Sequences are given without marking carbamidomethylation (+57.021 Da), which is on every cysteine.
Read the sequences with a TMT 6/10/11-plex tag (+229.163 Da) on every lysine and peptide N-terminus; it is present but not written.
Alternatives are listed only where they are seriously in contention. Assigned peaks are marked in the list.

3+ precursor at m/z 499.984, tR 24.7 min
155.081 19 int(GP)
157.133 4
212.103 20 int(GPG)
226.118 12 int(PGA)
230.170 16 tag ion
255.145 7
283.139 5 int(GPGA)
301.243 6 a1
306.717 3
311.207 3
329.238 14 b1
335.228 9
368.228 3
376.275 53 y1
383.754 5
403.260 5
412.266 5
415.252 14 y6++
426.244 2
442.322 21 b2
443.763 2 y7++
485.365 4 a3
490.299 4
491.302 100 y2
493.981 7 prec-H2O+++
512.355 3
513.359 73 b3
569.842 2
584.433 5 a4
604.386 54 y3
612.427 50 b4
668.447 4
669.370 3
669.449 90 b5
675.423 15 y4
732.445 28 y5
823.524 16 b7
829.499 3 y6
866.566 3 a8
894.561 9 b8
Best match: VLAVGPGALDK
Assignment confidence: 99%
Lower-ranked matches: nothing close
Modifications: only the fixed ones | Chemical formula: C63[13C]8H122N14[15N]2O18 | Share of listed intensity explained: 91% | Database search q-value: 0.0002 | Protein match: Putative mitochondrial 10 kDa heat shock protein (CTHT_0031390, G0S4L1) | Residues: 49-59 | Taxon: Chaetomium thermophilum

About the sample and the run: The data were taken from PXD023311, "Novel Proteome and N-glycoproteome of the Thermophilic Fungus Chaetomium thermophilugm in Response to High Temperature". The sample comes from Thermochaetoides thermophila. Conditions of this sample: strain: CGMCC 3.17990; material: mycelium; medium: CCM medium; time: 3 days growth; temperature: 30, 50 and 55 °C mixed in one TMT set; fraction: 14. Enzyme: trypsin. The mass spectrometer used was Q Exactive Plus, with HCD as the fragmentation method.